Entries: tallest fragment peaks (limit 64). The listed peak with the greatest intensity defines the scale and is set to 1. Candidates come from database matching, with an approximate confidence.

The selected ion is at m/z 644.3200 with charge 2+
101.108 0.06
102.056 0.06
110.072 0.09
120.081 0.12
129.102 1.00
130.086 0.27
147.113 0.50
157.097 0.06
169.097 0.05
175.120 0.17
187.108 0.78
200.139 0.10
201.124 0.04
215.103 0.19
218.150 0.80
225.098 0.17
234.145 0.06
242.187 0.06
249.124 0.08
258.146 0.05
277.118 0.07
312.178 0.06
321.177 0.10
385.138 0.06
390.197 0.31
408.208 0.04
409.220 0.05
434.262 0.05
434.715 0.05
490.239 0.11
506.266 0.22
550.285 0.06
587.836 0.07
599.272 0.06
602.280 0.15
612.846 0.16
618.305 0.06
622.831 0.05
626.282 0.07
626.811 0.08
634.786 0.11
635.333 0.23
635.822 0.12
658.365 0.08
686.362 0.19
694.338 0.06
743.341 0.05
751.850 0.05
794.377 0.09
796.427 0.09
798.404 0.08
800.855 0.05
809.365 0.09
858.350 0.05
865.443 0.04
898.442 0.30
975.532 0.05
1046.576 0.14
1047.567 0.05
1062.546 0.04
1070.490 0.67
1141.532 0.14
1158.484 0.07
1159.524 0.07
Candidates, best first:
#1 FEGRPVPDGDAK (confidence 0.99)
Modified residues: none; Bond coverage: 6 of 11; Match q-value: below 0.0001; From protein: SH3 and PX domain-containing protein 2B (SH3PXD2B, A1X283); Stretches of unproven order: F1-E2, G3-R4, P5-V6, P7-D8, G9-D10
Ions assigned:
101.108  K immonium
102.056  E immonium
120.081  F immonium
129.102  y1-H2O
130.086  y1-NH3
147.113  y1
200.139  y2-H2O
201.124  y2-NH3
218.150  y2
249.124  a2
277.118  b2
385.138  internal PDGD
390.197  y4
490.239  b4
506.266  y10 2+
602.280  y6
658.365  a6
686.362  b6
798.404  y8
898.442  b8
1070.490  b10
1141.532  b11

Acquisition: The study covers Homo sapiens and Mus musculus. Protease for the digest: trypsin. Source instrument: Q Exactive.